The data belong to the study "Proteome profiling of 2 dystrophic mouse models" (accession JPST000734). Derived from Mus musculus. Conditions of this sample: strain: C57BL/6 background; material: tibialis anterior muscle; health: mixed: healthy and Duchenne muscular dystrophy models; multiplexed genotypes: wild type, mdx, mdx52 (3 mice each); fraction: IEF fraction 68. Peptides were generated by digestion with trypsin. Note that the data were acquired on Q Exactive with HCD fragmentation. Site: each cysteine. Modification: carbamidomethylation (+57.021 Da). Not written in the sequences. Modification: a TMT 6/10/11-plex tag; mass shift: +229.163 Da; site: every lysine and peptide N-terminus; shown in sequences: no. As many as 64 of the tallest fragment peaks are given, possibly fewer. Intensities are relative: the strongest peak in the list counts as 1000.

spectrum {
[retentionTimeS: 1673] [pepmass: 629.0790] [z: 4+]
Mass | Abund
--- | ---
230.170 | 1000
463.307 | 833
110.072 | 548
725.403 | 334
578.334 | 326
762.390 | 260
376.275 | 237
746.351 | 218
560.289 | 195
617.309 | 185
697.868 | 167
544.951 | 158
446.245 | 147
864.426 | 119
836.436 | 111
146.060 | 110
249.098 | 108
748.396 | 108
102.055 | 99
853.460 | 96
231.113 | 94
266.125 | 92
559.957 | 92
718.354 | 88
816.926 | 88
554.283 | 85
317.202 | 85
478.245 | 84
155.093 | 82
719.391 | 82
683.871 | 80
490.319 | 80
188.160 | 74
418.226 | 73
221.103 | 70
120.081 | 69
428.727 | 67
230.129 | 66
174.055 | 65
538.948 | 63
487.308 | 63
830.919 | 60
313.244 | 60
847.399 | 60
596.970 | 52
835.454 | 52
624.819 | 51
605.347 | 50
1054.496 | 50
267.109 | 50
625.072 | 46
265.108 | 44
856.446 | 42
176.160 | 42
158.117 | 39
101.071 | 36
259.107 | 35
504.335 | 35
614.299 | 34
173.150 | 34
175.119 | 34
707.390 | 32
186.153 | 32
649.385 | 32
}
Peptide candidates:
  SENGETW(kyn)KEHQFDSK (highly likely)
Elemental formula: C101[13C]12H172N25[15N]3O36
Calculated monoisotopic mass: 2512.2803 Da
Precursor error: +2.6 ppm
Cleavages seen: 13 of 14
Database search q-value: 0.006
Protein's organism: Mus musculus
Residues the ladder does not order: W7-K8
Explained peaks: 376.275: y1, 463.307: y2, 578.334: y3, 725.403: y4, 853.460: y5, 317.202: b1, 446.245: b2, 560.289: b3, 617.309: b4, 746.351: b5, 847.399: b6, 697.868: b8^2+, 762.390: b9^2+, 830.919: b10^2+, 554.283: b10^3+, 596.970: b11^3+, 707.390: y4-H2O, 835.454: y5-H2O, 836.436: y5-NH3, 418.226: y5-H2O^2+, 718.354: a5, 624.819: precursor-NH3^4+, 249.098: internal EH-H2O, 266.125: internal HQ, 267.109: internal EH, 487.308: internal KE, 649.385: internal TW(kyn)K, 101.071: Q immonium, 102.055: E immonium, 110.072: H immonium, 120.081: F immonium, 230.170: intact tag, 625.072: precursor-NH3^4+ iso1